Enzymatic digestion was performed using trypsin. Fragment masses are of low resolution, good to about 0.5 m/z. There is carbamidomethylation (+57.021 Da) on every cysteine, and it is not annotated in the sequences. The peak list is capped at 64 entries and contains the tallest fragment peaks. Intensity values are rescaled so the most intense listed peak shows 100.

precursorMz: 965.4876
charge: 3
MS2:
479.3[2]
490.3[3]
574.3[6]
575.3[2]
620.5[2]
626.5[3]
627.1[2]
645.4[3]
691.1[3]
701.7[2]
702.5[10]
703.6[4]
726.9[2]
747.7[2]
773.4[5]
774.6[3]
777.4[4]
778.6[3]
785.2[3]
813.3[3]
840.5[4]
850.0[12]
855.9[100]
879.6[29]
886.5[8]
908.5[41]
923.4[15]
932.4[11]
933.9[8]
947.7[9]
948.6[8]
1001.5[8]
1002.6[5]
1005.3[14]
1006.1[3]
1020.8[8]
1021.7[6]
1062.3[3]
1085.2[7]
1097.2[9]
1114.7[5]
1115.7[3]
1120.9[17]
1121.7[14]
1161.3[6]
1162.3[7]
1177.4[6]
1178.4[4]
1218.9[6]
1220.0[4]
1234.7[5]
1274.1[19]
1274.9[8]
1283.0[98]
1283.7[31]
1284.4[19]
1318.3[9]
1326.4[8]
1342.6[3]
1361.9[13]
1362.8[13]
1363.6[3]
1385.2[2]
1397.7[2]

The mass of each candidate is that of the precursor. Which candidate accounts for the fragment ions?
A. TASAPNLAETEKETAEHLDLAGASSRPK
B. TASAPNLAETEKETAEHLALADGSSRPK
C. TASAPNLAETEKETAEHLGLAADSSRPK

A; TASAPNLAETEKETAEHLDLAGASSRPK.

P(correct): 0.99
Peak labels:
574.3,y5
575.3,y5 iso1
645.4,y6
702.5,y7
703.6,y7 iso1
773.4,y8
774.6,y8 iso1
855.9,y24+++
879.6,y25+++
886.5,y9
908.5,y26+++
947.7,b18++
1001.5,y10
1002.6,y10 iso1
1005.3,b19++
1020.8,y19++
1085.2,y20++
1097.2,b21++
1114.7,y11
1115.7,y11 iso1
1120.9,y21++
1161.3,b23++
1177.4,y22++
1274.1,y24-H2O++ or y24-NH3++
1283.0,y24++
1318.3,y25++
1326.4,b26++
1342.6,b13
1361.9,y26++
1362.8,y13-H2O